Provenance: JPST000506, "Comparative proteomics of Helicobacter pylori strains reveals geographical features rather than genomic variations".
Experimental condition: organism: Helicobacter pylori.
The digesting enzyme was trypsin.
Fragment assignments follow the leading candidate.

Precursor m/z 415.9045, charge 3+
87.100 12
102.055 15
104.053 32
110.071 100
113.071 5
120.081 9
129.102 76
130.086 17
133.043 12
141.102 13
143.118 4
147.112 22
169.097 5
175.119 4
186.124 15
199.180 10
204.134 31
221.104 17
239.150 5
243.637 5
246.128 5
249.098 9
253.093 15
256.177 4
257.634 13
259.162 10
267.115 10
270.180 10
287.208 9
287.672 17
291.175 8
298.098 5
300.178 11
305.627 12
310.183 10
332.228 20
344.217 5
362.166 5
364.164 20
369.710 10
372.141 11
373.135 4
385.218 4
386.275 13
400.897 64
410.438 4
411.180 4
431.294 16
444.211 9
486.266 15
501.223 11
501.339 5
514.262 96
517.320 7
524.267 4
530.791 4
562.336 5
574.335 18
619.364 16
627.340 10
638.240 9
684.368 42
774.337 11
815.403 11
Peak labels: 147.112 y1, 332.228 y2, 431.294 y3, 562.336 y4, 619.364 y5, 310.183 y5^2, 256.177 b2, 385.218 b3, 514.262 b4, 257.634 b4^2, 627.340 b5, 684.368 b6, 815.403 b7, 129.102 y1-18, 130.086 y1-17, 239.150 b2-17, 120.081 b2-17^2, 486.266 a4, 102.055 immonium E, 104.053 immonium M
Call: VREELGMVK(+57.02)K (likely, 75%); other (unlikely, 25%)